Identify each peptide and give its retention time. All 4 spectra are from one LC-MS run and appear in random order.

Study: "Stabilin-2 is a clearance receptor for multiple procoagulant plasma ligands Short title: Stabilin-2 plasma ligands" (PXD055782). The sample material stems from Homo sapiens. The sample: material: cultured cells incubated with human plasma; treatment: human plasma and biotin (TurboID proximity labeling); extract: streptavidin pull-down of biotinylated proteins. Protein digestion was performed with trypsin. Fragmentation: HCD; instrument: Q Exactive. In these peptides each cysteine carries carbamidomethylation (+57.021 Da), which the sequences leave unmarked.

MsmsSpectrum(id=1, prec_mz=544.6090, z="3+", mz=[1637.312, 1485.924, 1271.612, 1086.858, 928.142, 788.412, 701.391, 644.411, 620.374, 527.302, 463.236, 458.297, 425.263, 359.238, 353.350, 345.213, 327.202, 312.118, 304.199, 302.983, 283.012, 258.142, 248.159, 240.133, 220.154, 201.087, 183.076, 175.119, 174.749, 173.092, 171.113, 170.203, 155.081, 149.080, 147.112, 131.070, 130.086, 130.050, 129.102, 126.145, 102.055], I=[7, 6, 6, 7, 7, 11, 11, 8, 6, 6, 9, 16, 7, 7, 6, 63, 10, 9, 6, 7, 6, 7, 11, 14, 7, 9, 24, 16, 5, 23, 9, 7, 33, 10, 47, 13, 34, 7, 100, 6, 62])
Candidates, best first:
1. EAEEKEKSNEIPTK (near certain, 99%)
Fragment annotation:
147.112	y1
248.159	y2
345.213	y3
458.297	y4
701.391	y6
788.412	y7
201.087	b2
129.102	y1-H2O
130.086	y1-NH3
327.202	y3-H2O
183.076	b2-H2O
312.118	b3-H2O
102.055	a1
173.092	a2
240.133	internal-EK-H2O
258.142	internal-EK
Eluted at 27.7 min

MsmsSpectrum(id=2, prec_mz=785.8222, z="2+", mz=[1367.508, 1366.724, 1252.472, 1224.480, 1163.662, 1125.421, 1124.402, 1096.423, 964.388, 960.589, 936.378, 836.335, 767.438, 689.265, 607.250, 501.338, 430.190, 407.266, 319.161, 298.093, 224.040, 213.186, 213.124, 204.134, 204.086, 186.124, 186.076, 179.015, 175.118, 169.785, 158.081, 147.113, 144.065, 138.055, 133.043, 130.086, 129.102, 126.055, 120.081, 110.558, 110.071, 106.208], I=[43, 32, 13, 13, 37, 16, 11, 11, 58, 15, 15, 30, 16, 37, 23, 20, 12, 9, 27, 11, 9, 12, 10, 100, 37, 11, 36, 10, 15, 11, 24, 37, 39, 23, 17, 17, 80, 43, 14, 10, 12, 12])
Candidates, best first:
1. CERNEFQCQDGK (near certain, 99%)
Fragment annotation:
147.113	y1
204.134	y2
319.161	y3
607.250	y5
689.265	b5
836.335	b6
964.388	b7
1252.472	b9
1367.508	b10
129.102	y1-H2O
130.086	y1-NH3
186.124	y2-H2O
430.190	y4-NH3
133.043	a1
1224.480	a9
120.081	imm(F)
Eluted at 28.9 min

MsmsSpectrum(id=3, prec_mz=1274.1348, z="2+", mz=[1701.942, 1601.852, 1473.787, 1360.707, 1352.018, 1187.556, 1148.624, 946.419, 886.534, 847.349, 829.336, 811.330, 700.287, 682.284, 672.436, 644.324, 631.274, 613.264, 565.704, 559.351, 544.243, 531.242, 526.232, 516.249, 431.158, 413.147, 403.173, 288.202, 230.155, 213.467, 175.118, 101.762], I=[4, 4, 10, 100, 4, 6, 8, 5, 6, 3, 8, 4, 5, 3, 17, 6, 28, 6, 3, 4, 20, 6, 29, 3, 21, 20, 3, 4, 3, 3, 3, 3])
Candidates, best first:
1. (-17.03)-QSMTLSSEVQIPDFDVDLGTILR (near certain, 99%)
Fragment annotation:
175.118	y1
288.202	y2
559.351	y5
672.436	y6
886.534	y8
1148.624	y10
1360.707	y12
1473.787	y13
1601.852	y14
431.158	b4
544.243	b5
631.274	b6
847.349	b8
946.419	b9
1187.556	b11
413.147	b4-H2O
526.232	b5-H2O
613.264	b6-H2O
700.287	b7-H2O
829.336	b8-H2O
516.249	a5
Eluted at 62.9 min

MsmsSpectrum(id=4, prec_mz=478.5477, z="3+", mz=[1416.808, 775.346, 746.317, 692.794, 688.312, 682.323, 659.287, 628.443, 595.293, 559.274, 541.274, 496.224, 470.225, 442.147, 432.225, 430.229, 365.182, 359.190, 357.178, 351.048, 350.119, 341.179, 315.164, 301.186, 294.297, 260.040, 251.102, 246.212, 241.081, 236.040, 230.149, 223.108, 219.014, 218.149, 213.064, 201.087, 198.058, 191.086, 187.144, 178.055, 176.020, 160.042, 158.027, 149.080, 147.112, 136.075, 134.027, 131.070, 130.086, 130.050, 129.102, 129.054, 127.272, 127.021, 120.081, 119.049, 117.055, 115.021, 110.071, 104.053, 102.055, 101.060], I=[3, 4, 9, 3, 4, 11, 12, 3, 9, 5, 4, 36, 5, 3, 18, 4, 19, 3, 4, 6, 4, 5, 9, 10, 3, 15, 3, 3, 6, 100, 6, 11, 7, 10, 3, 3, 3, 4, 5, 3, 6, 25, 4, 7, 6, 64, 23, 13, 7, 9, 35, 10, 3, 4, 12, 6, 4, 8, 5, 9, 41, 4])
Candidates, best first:
1. TKEAEESYMM(+15.99)AK (near certain, 98%)
Fragment annotation:
147.112	y1
218.149	y2
365.182	y3
496.224	y4
659.287	y5
746.317	y6
230.149	b2
359.190	b3
430.229	b4
559.274	b5
688.312	b6
775.346	b7
129.102	y1-H2O
130.086	y1-NH3
301.186	y3-CH4SO
432.225	y4-CH4SO
595.293	y5-CH4SO
682.323	y6-CH4SO
341.179	b3-H2O
350.119	internal-MM(+15.99)A
442.147	internal-YMM(+15.99)
102.055	imm(E)
104.053	imm(M)
136.075	imm(Y)
Eluted at 30.6 min